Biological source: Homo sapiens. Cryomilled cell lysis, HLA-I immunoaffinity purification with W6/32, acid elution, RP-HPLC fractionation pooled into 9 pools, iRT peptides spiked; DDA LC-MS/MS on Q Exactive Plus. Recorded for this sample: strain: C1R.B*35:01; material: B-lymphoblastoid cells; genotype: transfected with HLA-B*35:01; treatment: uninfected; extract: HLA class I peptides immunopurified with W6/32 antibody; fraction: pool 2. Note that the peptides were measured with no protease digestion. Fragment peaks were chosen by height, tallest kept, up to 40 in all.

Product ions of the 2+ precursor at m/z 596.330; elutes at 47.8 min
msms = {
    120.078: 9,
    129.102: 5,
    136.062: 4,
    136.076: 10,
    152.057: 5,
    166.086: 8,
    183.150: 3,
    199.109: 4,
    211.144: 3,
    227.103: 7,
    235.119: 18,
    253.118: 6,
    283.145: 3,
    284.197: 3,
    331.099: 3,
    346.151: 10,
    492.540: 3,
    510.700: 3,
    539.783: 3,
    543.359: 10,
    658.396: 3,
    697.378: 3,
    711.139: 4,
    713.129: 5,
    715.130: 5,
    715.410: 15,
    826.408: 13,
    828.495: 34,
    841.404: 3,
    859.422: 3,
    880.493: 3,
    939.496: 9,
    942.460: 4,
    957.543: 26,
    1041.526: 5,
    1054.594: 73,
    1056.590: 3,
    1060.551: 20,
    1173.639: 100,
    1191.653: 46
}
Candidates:
* HPEIGDAIARL: 0.99
Modifications: none | Chemical formula: C52H86N16O16 | Intensity explained: 54% | Species: Homo sapiens | Precursor neutral mass: 1190.645 Da | Stretches of unproven order: A7-R10
Fragment ions: 543.359 y5, 658.396 y6, 715.410 y7, 828.495 y8, 957.543 y9, 1054.594 y10, 235.119 b2, 1060.551 b10, 346.151 b3-H2O, 1191.653 precursor, 199.109 internal-PE-CO, 227.103 internal-PE